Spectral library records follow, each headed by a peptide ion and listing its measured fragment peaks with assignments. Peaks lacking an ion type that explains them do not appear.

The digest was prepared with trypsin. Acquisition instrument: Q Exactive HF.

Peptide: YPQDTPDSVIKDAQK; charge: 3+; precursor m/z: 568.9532
129.1023	100	y1-H2O
130.0865	22	y1-NH3
136.0756	74	immonium Y
147.1128	21	y1
233.1280	10	a2
258.1443	15	y2-NH3
315.1665	7	internal KDA
341.1461	16	internal PQD
346.2078	18	y3
442.1938	17	internal PQDT
444.2053	8	y4-NH3
461.2318	21	y4
571.3271	6	y5-H2O
589.3307	27	y5
605.2567	8	b5
702.4126	17	y6
1003.5284	6	y9
1100.5792	7	y10
Posterior probability: 99%